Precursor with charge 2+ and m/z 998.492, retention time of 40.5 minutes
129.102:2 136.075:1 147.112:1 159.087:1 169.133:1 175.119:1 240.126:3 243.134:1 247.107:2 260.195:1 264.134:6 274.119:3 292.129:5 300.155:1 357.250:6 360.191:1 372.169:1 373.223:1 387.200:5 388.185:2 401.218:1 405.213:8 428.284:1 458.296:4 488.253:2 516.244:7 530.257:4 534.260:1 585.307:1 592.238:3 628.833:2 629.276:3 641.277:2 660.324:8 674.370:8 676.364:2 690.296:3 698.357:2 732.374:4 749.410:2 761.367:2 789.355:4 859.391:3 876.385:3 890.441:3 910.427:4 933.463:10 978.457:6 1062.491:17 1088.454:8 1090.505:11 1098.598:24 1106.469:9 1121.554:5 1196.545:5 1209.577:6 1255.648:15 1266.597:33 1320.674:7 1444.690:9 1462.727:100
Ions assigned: 147.11 = y(1), 260.20 = y(2), 357.25 = y(3), 458.30 = y(4), 674.37 = y(6), 933.46 = y(8), 1209.58 = y(10), 1266.60 = y(11), 1462.73 = y(13), 292.13 = b(2), 405.21 = b(3), 534.26 = b(4), 129.10 = y(1)-H2O, 274.12 = b(2)-H2O, 387.20 = b(3)-H2O, 388.19 = b(3)-NH3, 516.24 = b(4)-H2O, 264.13 = a(2), 243.13 = internal-LE, 401.22 = internal-PVGF, 530.26 = internal-PVGFE, 136.08 = Y immonium
Match: QYLEPVGFEC[Carbamidomethyl]VSETPLK, probability 99%
Mods: carbamidomethylation on C10
Chemical formula: C90H138N20O29S
Theoretical neutral mass: 1994.9659 Da
Matched intensity: 54%
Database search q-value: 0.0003
Protein: Thiopurine S-methyltransferase (PPAR00522_LOCUS8083, A0A6U0VE35)
Observed mass: 1994.969 Da
Order taken from the database: Q1-Y2, P5-V6, F8-E9, C10-V11, S12-E13

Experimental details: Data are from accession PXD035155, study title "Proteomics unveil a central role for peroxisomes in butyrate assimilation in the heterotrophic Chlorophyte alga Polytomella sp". The sample was sourced from Polytomella sp. SAG 198.80. The sample: strain: SAG 198.80; material: cells; medium: HBP medium with butyrate (1 gC/L); time: exponential growth phase. The digesting enzyme was trypsin. Tandem mass spectra were obtained on Q Exactive HF.